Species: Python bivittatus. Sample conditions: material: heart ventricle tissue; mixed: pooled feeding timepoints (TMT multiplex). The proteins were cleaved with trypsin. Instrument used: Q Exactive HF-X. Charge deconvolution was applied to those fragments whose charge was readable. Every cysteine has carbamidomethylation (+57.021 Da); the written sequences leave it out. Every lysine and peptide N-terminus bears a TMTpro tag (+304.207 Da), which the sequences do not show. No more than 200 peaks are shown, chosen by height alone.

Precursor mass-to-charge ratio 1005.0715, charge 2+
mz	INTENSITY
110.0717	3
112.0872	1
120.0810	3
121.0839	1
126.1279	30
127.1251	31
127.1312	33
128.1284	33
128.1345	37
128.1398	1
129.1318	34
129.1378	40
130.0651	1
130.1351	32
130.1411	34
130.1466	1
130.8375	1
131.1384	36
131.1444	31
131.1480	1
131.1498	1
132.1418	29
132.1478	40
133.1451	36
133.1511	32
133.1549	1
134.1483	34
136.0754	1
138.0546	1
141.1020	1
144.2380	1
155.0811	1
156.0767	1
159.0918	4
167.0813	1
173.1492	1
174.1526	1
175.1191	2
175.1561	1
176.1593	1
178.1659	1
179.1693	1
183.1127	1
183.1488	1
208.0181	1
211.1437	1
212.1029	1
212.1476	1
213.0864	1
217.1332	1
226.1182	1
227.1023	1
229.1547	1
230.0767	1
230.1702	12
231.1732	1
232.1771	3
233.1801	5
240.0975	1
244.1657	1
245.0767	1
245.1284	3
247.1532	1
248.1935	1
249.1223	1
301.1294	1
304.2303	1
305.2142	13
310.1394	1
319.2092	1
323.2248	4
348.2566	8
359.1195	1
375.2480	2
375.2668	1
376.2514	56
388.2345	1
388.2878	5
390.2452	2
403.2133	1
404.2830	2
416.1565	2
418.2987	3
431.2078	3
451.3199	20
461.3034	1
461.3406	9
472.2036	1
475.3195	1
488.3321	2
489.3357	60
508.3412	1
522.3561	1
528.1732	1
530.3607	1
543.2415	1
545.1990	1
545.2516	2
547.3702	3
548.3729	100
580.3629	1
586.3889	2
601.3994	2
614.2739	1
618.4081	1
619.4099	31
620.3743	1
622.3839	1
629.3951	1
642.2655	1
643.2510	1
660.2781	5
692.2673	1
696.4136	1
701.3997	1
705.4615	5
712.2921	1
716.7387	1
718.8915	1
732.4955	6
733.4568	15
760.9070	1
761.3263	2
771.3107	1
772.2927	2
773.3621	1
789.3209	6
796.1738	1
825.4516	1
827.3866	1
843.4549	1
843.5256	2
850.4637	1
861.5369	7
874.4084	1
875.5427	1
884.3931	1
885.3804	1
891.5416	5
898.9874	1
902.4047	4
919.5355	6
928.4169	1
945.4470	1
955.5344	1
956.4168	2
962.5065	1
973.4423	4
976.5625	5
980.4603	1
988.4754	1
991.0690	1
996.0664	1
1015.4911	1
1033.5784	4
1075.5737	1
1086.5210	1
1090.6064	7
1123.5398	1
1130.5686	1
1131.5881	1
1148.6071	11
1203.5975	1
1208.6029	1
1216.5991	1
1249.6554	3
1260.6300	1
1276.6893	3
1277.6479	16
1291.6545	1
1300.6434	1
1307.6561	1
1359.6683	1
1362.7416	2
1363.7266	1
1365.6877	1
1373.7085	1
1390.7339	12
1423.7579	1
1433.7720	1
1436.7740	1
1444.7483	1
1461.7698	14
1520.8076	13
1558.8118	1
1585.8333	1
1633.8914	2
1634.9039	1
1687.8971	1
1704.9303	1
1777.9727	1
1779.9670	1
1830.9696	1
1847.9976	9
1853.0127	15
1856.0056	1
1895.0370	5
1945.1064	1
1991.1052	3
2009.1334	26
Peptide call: ALPFWNDEIAPK
Reliability: 0.99
Chemical formula: C83[13C]14H147N17[15N]4O24; Calculated monoisotopic mass: 2008.1279 Da; Share of listed intensity explained: 87%; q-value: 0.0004; Source protein: Phosphoglycerate mutase (PGAM2, A0A9F2MVB1); Residues: 163-174; Observed mass: 2008.128 Da
What each peak is: F immonium = 120.08; F immonium isotope = 121.08; tag reporter = 126.13; tag reporter = 127.13; tag reporter = 127.13; tag reporter = 128.13; tag reporter = 128.13; tag reporter = 128.14; tag reporter = 129.13; tag reporter = 129.14; tag reporter = 130.14; tag reporter = 130.14; tag reporter = 130.15; tag reporter = 131.14; tag reporter = 131.14; tag reporter = 131.15; tag reporter = 131.15; tag reporter = 132.14; tag reporter = 132.15; tag reporter = 133.15; tag reporter = 133.15; tag reporter = 133.15; tag reporter = 134.15; W immonium = 159.09; int(LP-CO) = 183.15; int(LP) = 211.14; int(LP) isotope = 212.15; int(PF-CO) = 217.13; int(ND) = 230.08; int(DE) = 245.08; int(PF) = 245.13; int(WN) = 301.13; whole tag = 305.21; a1 = 348.26; int(NDE) = 359.12; b1 = 376.25; int(WND) = 416.16; int(PFW) = 431.21; y1 = 451.32; a2 = 461.34; int(NDEI) = 472.20; b2 = 489.34; y2-H2O = 530.36; int(WNDE) = 545.20; int(PFWN) = 545.25; y2 = 548.37; b3 = 586.39; y3-H2O = 601.40; y3 = 619.41; int(PFWND) = 660.28; a4 = 705.46; y4 = 732.50; b4 = 733.46; y10(2+) = 760.91; int(PFWNDE) = 789.32; y5-H2O = 843.53; y5 = 861.54; a5 = 891.54; b5 = 919.54; y6 = 976.56; precursor-H2O(2+) = 996.07; b6 = 1033.58; y7 = 1090.61; b7-NH3 = 1131.59; b7 = 1148.61; a8 = 1249.66; b8-NH3 = 1260.63; y8 = 1276.69; b8 = 1277.65; a9 = 1362.74; b9-NH3 = 1373.71; b9 = 1390.73; y9 = 1423.76; a10 = 1433.77; b10-NH3 = 1444.75; b10 = 1461.77; y10 = 1520.81; b11 = 1558.81; y11 = 1633.89; y11 isotope = 1634.90; precursor = 2009.13